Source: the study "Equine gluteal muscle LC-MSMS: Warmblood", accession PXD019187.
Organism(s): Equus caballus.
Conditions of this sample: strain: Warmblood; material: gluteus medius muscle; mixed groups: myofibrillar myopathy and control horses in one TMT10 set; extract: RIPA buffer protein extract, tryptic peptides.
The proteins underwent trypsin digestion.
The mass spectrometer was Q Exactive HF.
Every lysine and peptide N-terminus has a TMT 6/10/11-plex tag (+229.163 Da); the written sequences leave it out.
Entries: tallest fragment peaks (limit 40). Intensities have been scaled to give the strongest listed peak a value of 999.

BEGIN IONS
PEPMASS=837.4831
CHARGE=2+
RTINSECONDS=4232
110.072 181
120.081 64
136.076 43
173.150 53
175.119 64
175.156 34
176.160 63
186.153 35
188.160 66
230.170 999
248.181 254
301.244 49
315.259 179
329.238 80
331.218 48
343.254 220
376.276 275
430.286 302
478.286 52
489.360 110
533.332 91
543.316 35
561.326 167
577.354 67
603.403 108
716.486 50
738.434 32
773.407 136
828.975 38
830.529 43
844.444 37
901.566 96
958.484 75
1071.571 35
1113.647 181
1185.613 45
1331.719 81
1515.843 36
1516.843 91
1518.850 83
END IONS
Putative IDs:
#1 ISMPDANLNLK, confident, 99%
Modifications: only the fixed ones | Formula: C68[13C]8H130N16[15N]2O21S | Precursor error: -4.3 ppm | Intensity explained: 70% | Bond coverage: 9 of 10 | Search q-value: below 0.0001 | Taxon: Equus caballus | Order taken from the database: P4-D5
Fragment annotation: 376.276 -> y1; 489.360 -> y2; 603.403 -> y3; 716.486 -> y4; 830.529 -> y5; 901.566 -> y6; 1113.647 -> y8; 1331.719 -> y10; 343.254 -> b1; 430.286 -> b2; 561.326 -> b3; 773.407 -> b5; 844.444 -> b6; 958.484 -> b7; 1071.571 -> b8; 1185.613 -> b9; 543.316 -> b3-18; 315.259 -> a1; 533.332 -> a3; 828.975 -> parent-17^2; 230.170 -> whole tag